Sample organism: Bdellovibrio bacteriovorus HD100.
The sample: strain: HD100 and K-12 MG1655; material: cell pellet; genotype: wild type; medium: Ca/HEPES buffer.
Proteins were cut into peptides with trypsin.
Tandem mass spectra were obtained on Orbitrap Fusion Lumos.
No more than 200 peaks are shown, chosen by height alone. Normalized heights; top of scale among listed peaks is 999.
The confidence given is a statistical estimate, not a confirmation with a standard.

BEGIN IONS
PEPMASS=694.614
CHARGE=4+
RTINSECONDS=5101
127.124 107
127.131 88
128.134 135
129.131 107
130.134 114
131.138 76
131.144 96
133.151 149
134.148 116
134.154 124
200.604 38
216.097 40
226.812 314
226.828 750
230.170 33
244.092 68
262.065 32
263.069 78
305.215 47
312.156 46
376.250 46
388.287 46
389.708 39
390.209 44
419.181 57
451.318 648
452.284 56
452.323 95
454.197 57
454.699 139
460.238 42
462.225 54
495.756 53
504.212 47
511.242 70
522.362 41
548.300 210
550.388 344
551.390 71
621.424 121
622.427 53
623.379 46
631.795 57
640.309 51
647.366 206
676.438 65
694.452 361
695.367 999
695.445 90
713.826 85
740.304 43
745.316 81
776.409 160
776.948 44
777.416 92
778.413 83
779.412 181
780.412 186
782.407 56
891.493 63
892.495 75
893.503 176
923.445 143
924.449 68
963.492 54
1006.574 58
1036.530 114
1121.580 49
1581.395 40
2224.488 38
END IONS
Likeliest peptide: [TMTpro]-AGDVEM[Oxidation]LQDM[Oxidation]ILSATNEAVK[TMTpro] [strong]
Chemical formula: C105[13C]14H201N25[15N]4O41S2; Calculated mass: 2774.4327 Da; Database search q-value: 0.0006; From protein: Nucleoid-associated protein Bd3732 (Bd3732, Q6MH31); Position in protein: 65-84; Species: Bdellovibrio bacteriovorus; Precursor neutral mass: 2774.427 Da; Order taken from the database: G2-D3, Q8-E17
Annotated peaks: y1 = 451.32 | y2 = 550.39 | y3 = 621.42 | b1 = 376.25 | b3 = 548.30 | b4 = 647.37 | b5 = 776.41 | b6 = 923.45 | b7 = 1036.53 | int. M[Oxidation]LQD = 504.21 | cleaved tag = 305.22 | tag reporter = 127.12 | tag reporter = 127.13 | tag reporter = 128.13 | tag reporter = 129.13 | tag reporter = 130.13 | tag reporter = 131.14 | tag reporter = 131.14 | tag reporter = 133.15 | tag reporter = 134.15 | tag reporter = 134.15 | y1 iso1 = 452.32 | y2 iso1 = 551.39 | y3 iso1 = 622.43 | b5 iso1 = 777.42 | b5 iso2 = 778.41 | b6 iso1 = 924.45